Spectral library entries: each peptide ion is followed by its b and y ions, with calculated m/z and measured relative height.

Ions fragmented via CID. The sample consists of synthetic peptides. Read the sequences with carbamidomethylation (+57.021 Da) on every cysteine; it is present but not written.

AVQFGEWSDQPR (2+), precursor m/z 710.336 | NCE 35
272.172;43(y2) 299.171;21(b3) 400.230;21(y3)
446.240;14(b4) 503.261;8(b5) 515.257;24(y4)
561.254;2(y9²⁺) 602.289;54(y5) 625.283;100(y10²⁺)
632.304;30(b6) 674.818;4(y11²⁺) 788.369;56(y6)
818.383;30(b7) 905.415;15(b8) 917.411;22(y7)
974.433;60(y8) 1020.442;19(b9) 1121.501;61(y9)
1148.501;66(b10) 1249.560;5(y10)

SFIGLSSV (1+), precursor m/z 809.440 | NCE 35
292.150;4(y3) 348.192;4(b3) 405.234;24(y4)
462.256;28(y5) 518.297;100(b5) 575.340;79(y6)
605.329;70(b6) 692.361;58(b7)

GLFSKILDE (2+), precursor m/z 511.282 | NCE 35
148.060;4(y1) 171.113;15(b2) 263.087;69(y2)
318.181;17(b3) 376.171;12(y3) 405.213;15(b4)
426.229;100(y7²⁺) 437.755;7(b8²⁺) 482.771;3(y8²⁺)
489.255;26(y4) 533.308;9(b5) 617.350;18(y5)
646.392;13(b6) 704.383;56(y6) 759.476;99(b7)
851.451;86(y7) 874.503;27(b8)

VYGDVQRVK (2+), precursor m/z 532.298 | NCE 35
246.181;3(y2) 263.139;19(b2) 315.208;11(y5²⁺)
320.160;5(b3) 401.233;59(y7²⁺) 402.282;27(y3)
409.711;7(b7²⁺) 435.187;22(b4) 459.246;7(b8²⁺)
482.764;100(y8²⁺) 629.409;39(y5) 662.314;1(b6)
744.436;9(y6) 801.458;100(y7) 818.416;8(b7)
917.484;16(b8) 964.521;5(y8)